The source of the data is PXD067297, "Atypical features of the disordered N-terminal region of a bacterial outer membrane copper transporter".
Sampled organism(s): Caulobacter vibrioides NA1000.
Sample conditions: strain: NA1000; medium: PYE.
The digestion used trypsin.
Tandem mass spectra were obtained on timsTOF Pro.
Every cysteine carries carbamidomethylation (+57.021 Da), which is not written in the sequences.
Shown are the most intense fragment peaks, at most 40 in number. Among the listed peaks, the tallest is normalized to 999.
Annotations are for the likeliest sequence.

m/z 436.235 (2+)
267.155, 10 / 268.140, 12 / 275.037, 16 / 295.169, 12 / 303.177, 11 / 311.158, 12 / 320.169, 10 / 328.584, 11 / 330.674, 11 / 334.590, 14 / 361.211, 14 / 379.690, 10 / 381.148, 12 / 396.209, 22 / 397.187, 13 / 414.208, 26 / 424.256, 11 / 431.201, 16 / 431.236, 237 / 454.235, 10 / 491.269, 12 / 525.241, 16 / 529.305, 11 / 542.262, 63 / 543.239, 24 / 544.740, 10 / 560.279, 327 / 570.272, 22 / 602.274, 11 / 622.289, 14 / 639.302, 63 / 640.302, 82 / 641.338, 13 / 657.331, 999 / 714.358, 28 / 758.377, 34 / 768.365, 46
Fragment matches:
- y2, 303.18
- y6 2+, 379.69
- y3-NH3, 414.21
- y3, 431.24
- y4-H2O, 542.26
- y4, 560.28
- y5-NH3, 640.30
- y5, 657.33
- y6, 758.38
Best match: LTPEQQR
Confidence: 0.99
Alternatives: none close
Formula: C36H62N12O13
Calculated monoisotopic mass: 870.4559 Da
Matched intensity: 79%
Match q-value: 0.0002
From protein: Peptidyl-dipeptidase DCP (CCNA_03816, A0A0H3CG38)
Precursor neutral mass: 870.455 Da
Residues the ladder does not order: Q6-R7